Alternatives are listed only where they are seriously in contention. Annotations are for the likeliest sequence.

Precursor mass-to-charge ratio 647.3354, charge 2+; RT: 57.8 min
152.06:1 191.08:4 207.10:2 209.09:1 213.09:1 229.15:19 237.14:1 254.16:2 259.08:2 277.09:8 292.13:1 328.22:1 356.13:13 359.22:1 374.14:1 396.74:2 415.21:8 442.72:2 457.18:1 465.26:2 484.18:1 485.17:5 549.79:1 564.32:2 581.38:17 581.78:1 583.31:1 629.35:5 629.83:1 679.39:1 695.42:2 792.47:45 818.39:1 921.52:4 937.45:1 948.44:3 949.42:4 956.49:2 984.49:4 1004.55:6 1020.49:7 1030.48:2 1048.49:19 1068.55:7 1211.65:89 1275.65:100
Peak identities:
229.15 y2 +PL
328.22 y3 +V
581.38 y5 +PR
695.42 y6 +N
792.47 y7 +P
396.74 y7++
921.52 y8 +E
1068.55 y9 +M(+15.99)
583.31 y10++ +P
581.78 b10++
1004.55 y9-CH4SO
209.09 b2-NH3
356.13 b3-NH3
484.18 b4-H2O
485.17 b4-NH3
948.44 b8-H2O
949.42 b8-NH3
1048.49 b9-NH3
374.14 PM(+15.99)E internal
465.26 PNPR internal
564.32 PNPRV internal
Candidate sequences:
* QPM(+15.99)EPNPRVPL, 99%
Chemical formula: C56H92N16O17S | Precursor mass error: +1.2 ppm | Share of listed intensity explained: 39% | Protein: Myeloperoxidase (MPO, P05164) | Taxon: Homo sapiens

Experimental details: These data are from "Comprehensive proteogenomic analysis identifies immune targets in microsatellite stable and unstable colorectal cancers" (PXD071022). Derived from Homo sapiens. Sample details: material: primary tumor tissue (rectum); clinical group: rectum adenocarcinoma; extract: HLA class I peptides (W6/32 immunoprecipitation). No protease step here; the peptides were measured undigested. MS/MS acquired on Orbitrap Ascend.